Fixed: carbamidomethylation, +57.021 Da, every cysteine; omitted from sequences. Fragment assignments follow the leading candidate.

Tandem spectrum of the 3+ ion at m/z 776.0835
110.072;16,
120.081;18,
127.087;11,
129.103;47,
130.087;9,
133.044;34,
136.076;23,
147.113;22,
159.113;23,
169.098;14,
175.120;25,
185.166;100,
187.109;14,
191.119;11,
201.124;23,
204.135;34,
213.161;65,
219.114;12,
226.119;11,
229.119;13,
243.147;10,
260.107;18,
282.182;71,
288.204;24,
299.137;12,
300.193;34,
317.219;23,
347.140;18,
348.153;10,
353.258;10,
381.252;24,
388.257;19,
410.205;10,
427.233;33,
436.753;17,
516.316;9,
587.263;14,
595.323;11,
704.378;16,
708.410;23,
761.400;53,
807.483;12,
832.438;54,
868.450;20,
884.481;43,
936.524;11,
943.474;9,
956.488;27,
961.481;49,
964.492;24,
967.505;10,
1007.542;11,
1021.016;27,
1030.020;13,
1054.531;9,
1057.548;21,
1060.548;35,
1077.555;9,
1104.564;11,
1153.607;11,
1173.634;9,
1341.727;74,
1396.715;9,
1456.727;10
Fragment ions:
147.113: y(1)
204.135: y(2)
317.219: y(3)
159.113: y(3)(2+)
388.257: y(4)
516.316: y(5)
704.378: y(7)
761.400: y(8)
832.438: y(9)
961.481: y(10)
1060.548: y(11)
1173.634: y(12)
1341.727: y(14)
884.481: y(18)(2+)
964.492: y(19)(2+)
1057.548: y(21)(2+)
213.161: b(2)
300.193: b(3)
1153.607: b(11)
129.103: y(1)-H2O
130.087: y(1)-NH3
187.109: y(2)-NH3
943.474: y(10)-H2O
282.182: b(3)-H2O
381.252: b(4)-H2O
967.505: b(9)-H2O
185.166: a(2)
169.098: int PA
201.124: int LS
229.119: int VE
243.147: int NK
260.107: int VC
299.137: int PSN
347.140: int SVC
427.233: int PSNK
595.323: int PSNKPA
133.044: immonium C(cam)
Proposed peptides:
#1 VLSVCPSNKPAIVEAGGMQALGK | very high
Chemical formula: C100H172N28O31S2
Calculated monoisotopic mass: 2325.2185 Da
Precursor error: +4.4 ppm
Bond coverage: 16 of 22
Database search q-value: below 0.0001
Residues the ladder does not order: V1-L2, P6-K9, P10-A11, G17-M18

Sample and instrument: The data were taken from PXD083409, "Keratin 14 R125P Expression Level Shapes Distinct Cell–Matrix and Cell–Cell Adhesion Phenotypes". Origin (species): Homo sapiens. Sample conditions: material: integrin adhesion complexes from keratinocytes; time: 72 h culture; extract: DTBP-crosslinked integrin adhesion complex isolation, in-gel trypsin digestion. The proteins had been digested by trypsin. The spectra were recorded on Q Exactive HF.